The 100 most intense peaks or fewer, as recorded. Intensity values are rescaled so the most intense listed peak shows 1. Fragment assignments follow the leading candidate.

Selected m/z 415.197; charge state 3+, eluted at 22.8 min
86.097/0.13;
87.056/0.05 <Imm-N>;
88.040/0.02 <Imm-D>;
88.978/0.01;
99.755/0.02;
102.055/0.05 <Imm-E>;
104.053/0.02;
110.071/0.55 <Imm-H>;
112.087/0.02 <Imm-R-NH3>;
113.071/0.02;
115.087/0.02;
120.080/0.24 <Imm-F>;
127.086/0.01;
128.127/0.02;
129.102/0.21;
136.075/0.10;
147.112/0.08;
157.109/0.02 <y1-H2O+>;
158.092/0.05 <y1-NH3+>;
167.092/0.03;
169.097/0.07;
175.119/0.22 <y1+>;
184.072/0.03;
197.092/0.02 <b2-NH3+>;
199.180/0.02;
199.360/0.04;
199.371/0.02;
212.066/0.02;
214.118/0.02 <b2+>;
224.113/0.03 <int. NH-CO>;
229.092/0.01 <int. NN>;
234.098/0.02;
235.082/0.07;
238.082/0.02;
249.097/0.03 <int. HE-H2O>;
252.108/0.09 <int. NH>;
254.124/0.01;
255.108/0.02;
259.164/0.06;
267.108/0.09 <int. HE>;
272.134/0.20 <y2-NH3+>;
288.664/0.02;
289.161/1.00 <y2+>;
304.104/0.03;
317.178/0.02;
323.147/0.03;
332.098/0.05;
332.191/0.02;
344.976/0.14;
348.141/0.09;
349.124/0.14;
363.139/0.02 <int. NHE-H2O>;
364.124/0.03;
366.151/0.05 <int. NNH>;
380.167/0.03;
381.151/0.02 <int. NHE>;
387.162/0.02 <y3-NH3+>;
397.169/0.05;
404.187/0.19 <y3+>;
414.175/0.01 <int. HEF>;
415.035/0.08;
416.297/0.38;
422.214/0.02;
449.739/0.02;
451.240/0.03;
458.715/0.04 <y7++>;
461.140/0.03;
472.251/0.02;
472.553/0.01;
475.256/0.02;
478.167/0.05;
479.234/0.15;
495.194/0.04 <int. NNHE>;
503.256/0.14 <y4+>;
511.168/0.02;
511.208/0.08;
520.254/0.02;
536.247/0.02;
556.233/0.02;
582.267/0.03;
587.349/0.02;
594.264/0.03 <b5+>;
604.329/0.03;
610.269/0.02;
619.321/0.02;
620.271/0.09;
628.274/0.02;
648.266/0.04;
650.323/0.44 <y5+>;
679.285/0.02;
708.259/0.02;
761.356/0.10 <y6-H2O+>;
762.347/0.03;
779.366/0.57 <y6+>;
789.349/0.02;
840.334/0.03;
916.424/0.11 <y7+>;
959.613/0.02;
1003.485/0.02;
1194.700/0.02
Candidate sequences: {"VNNHEFVDNR": 0.99}
Mods: none
Elemental formula: C52H78N18O18
Calculated mass: 1242.5741 Da
Explained intensity: 59%
Bond coverage: 8 of 9
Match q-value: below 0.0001
Protein match: Ubiquitin associated protein 2 (A0A5K4F6F3)
Protein's organism: Schistosoma mansoni
Stretches of unproven order: V1-N2

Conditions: The sample derives from Schistosoma mansoni. Digestion enzyme: trypsin. Source instrument: Q Exactive HF.